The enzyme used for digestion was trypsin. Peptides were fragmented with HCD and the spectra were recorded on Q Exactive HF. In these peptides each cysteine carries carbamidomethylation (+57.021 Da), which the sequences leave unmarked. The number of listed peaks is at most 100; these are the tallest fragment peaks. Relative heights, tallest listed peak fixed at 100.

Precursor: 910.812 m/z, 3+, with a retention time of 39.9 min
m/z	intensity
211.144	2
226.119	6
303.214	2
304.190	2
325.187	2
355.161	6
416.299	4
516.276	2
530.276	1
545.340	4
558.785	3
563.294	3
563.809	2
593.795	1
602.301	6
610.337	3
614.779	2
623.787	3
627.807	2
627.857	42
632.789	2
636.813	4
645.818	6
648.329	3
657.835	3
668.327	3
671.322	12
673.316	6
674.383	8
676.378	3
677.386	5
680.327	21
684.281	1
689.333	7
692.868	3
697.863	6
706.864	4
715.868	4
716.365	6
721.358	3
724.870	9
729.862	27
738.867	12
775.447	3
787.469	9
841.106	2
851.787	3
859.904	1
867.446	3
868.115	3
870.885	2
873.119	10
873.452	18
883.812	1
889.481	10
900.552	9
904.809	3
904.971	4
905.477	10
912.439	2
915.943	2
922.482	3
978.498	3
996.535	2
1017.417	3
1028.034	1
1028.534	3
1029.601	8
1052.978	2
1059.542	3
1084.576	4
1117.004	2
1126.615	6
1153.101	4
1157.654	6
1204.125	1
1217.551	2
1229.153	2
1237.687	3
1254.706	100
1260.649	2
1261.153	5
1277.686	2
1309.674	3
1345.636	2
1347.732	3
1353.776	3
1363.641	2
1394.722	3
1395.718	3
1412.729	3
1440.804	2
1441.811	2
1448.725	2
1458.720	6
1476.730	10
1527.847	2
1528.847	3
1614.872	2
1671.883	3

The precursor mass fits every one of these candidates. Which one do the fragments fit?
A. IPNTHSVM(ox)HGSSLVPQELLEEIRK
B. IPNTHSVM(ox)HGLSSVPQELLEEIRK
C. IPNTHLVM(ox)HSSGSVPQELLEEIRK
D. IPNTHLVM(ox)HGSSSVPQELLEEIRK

Choice D (IPNTHLVM(ox)HGSSSVPQELLEEIRK). b and y ions with a match: 23 for A, 26 for B, 33 for C and 37 for D.

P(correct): 99%
Marked peaks:
1254.71 y10
627.86 y10++
729.86 b14-H2O++
680.33 b13-H2O++
873.45 y23+++ isotope
738.87 b14++
873.12 y23+++
1476.73 b14
889.48 p-CH4SO+++
787.47 y6
900.55 y7
1029.60 y8
674.38 y5
689.33 b13++
1458.72 b14-H2O
645.82 b12++
355.16 int. PQE
1157.65 y9
226.12 int. PQ
602.30 b11++
1261.15 y22++ isotope
677.39 y11++
545.34 y4
416.30 y3
1084.58 y19++
904.97 y16++
1153.10 y20++
636.81 b12-H2O++
978.50 y17++
1412.73 b14-CH4SO
676.38 b6
558.79 b10++
1353.78 y11
775.45 b7
1028.53 y18++ isotope
922.48 b8
563.29 b5
1237.69 y10-NH3
904.81 p-H2O+++
1671.88 y15
1528.85 y13 isotope
1059.54 b9
1441.81 y12 isotope
915.94 b17++
1440.80 y12
211.14 b2
1527.85 y13
1260.65 y22++
325.19 b3
303.21 y2
1614.87 y14
1448.73 a14
1028.03 y18++
530.28 b9++